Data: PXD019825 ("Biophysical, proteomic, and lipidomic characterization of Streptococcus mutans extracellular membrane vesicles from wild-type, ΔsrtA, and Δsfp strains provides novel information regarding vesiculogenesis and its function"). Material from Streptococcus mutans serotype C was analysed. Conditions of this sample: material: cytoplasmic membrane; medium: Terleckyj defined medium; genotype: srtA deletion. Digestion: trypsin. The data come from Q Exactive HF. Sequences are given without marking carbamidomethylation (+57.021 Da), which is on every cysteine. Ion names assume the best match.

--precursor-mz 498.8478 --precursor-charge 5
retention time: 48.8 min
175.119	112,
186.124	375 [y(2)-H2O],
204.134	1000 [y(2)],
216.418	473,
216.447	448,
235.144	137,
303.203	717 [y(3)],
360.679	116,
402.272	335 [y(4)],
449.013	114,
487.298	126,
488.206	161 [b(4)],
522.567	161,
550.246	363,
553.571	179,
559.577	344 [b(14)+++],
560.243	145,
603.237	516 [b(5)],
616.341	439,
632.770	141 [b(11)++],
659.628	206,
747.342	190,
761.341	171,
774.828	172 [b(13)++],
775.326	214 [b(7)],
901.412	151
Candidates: {"RDTDDATHSHQFHQIEGLVVGK": "90%"}
Mods: none
Molecular formula: C106H164N34O36
Theoretical neutral mass: 2489.2047 Da
Mass error: -0.9 ppm
Matched intensity: 53%
Cleavages seen: 9 of 21
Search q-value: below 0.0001
Source protein: Phenylalanine--tRNA ligase alpha subunit (pheS, Q8CWX1)
Position in protein: 204-225
Organism: Streptococcus mutans
Stretches of unproven order: R1-D4, A6-T7, H8-Q11, F12-H13, I15-L18, G21-K22